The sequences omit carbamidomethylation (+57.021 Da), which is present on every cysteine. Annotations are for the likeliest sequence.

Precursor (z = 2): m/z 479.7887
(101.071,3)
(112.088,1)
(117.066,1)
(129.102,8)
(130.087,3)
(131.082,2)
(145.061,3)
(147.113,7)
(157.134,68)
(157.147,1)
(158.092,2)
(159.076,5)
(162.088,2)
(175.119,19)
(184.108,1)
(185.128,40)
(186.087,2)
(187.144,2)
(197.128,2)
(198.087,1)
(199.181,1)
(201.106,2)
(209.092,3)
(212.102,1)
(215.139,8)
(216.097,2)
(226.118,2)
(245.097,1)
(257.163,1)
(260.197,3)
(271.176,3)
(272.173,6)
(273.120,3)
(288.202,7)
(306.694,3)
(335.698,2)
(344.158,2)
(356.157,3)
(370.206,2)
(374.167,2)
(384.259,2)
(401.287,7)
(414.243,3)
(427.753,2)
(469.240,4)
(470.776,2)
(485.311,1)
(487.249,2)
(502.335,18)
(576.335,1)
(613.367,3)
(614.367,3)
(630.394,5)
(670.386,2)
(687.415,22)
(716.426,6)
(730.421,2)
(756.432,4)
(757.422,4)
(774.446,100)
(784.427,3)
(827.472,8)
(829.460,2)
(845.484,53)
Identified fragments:
y1	175.119
y2	288.202
y3	401.287
y4	502.335
y5	630.394
y6	687.415
y7	774.446
y8	845.484
b2	185.128
y1-NH3	158.092
y2-NH3	271.176
y3-NH3	384.259
y4-NH3	485.311
y5-NH3	613.367
y5-H2O^2	306.694
y6-NH3	670.386
y6-NH3^2	335.698
y7-H2O	756.432
y7-NH3	757.422
y8-H2O	827.472
y8-H2O^2	414.243
a2	157.134
int(SG-CO)	117.066
int(AS-CO)	131.082
int(SG)	145.061
int(AS)	159.076
int(GQ)	186.087
int(TL-CO)	187.144
int(TL-H2O)	197.128
int(ASG-H2O)	198.087
int(TL)	215.139
int(ASG)	216.097
int(SGQ)	273.120
int(ASGQ)	344.158
int(SGQT)	374.167
imm(Q)	101.071
imm(R-NH3)	112.088
Candidate: IASGQTLLR
How sure: confident
Calculated mass: 957.5607 Da; Precursor error: +2.2 ppm; Explained intensity: 84%; Backbone bonds with an ion: 8 of 8; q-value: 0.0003; Neutral mass: 957.563 Da; Peptide ends: one end was not made by the enzyme; Order not fixed by the main ion series: none

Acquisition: The sample is from Chlamydomonas reinhardtii. Conditions of this sample: strain: 21gr (CC-1690, mt+); genotype: wild type; material: cilia. Enzyme used for proteolysis: trypsin. The fragmentation method was HCD, and the measurements were made on Q Exactive HF.